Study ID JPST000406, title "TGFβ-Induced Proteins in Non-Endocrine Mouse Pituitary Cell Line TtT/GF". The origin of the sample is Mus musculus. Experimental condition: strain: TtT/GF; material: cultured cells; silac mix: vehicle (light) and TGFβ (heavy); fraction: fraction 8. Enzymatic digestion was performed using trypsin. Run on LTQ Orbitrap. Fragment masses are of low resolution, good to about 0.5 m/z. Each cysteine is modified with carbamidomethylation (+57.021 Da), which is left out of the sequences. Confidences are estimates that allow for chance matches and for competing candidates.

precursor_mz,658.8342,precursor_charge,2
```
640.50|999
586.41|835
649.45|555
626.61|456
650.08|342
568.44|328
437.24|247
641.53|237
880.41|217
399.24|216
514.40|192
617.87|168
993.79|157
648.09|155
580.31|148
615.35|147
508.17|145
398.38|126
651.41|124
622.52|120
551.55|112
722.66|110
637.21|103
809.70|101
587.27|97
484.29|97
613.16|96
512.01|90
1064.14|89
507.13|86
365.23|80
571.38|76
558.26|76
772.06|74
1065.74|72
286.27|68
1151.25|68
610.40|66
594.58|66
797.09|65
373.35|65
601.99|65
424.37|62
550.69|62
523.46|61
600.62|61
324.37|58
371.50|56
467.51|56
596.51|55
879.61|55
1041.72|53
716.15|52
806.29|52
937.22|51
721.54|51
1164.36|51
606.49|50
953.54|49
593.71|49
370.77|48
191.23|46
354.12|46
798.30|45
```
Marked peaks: 437.24 is b3, 508.17 is b4, 523.46 is y5, 594.58 is y6, 649.45 is precursor-H2O^2, 651.41 is y7, 722.66 is y8, 809.70 is y9, 880.41 is y10, 993.79 is y11
Best match: CYIASAGADALAK[Label:13C(6)] (confidence 0.99)
Modified residues: a heavy SILAC label on K13
Molecular formula: C50[13C]6H91N15O19S
Calculated mass: 1315.6538 Da
Mass error: +0.1 ppm
Bonds covered: 7 of 12
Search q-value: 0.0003
Measured neutral mass: 1315.654 Da
Residues whose order the peaks leave open: C1-Y2, D9-K13